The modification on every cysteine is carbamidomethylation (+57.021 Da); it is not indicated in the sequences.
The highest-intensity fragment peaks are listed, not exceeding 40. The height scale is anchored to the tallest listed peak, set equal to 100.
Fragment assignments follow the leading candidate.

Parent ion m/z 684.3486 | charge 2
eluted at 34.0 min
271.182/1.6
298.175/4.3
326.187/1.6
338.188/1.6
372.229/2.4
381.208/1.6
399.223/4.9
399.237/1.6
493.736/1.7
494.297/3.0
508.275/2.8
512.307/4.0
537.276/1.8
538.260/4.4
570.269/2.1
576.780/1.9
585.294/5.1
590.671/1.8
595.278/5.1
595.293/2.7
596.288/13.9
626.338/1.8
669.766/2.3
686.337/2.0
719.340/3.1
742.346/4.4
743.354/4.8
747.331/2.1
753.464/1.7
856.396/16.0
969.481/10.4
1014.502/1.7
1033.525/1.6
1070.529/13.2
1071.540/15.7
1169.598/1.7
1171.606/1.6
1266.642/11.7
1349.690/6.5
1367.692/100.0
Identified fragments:
| m/z | ion |
|---|---|
| 298.175 | b3 |
| 338.188 | y2 |
| 381.208 | b4-H2O |
| 399.223 | b4 |
| 494.297 | b5-H2O |
| 512.307 | b5 |
| 538.260 | y4 |
| 576.780 | y10-NH3++ |
| 585.294 | y10++ |
| 595.278 | y5 |
| 742.346 | y6 |
| 856.396 | y7 |
| 969.481 | y8 |
| 1070.529 | y9 |
| 1071.540 | y9 iso1 |
| 1169.598 | y10 |
| 1266.642 | y11 |
| 1367.692 | precursor |
Candidate peptides:
  TPVTINFGAEYR, 0.99
Chemical formula: C62H94N16O19
Theoretical neutral mass: 1366.6881 Da
Error: -4.0 ppm
Explained intensity: 77%
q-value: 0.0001
Protein match: TonB-dependent outer membrane receptor (CCNA_01149, A0A0H3C8R7)
Organism: Caulobacter vibrioides
Observed mass: 1366.683 Da

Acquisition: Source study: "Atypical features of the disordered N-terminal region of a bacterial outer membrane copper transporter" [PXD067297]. The sample is from Caulobacter vibrioides NA1000. Conditions of this sample: strain: NA1000; medium: PYE. The proteins were cleaved with trypsin. The spectra were recorded on timsTOF Pro.